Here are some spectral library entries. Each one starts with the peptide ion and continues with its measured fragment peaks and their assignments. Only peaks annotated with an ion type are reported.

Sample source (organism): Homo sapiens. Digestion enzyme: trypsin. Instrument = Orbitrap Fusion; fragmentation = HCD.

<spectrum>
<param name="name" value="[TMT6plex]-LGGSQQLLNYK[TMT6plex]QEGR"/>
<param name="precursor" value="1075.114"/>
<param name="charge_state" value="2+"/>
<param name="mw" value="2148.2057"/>
<mz>175.119 230.170 232.140 315.259 343.254 361.182 400.275 457.298 489.242 516.334 544.330 644.393 672.388 772.453 800.447 829.474 831.000 846.503 846.960 875.478 885.537 895.023 895.520 903.987 913.531 959.545 988.052 1009.564 1026.618 1066.106 1066.599 1106.580 1123.606 1140.658 1219.659 1236.691 1303.721 1349.770 1460.819 1477.836 1588.858 1605.901 1660.973 1692.911 1693.924 1749.951 1789.024 1806.965 1918.079</mz>
<I>50 358 171 120 198 29 77 57 56 29 71 51 87 29 151 21 27 70 130 22 36 19 23 81 137 40 44 84 84 130 999 71 151 91 30 131 38 81 20 61 18 38 35 32 36 50 16 176 59</I>
<assignment>"y1" "intact tag" "y2" "a1" "b1" "y3" "b2" "b3" "y4" "a4" "b4" "a5" "b5" "a6" "b6" "y5-NH3" "b11²⁺" "y5" "y12²⁺" "y13²⁺" "a7" "b12²⁺" "b7-H2O" "y14²⁺" "b7" "b13²⁺" "b14²⁺" "y6" "b8" "p-H2O²⁺" "p-NH3²⁺" "y7-NH3" "y7" "b9" "y8-NH3" "y8" "b10" "y9" "y10-NH3" "y10" "y11-NH3" "y11" "b11" "y12" "y12 iso1" "y13" "b12" "y14" "b13"</assignment>
</spectrum>
Confidence: 99%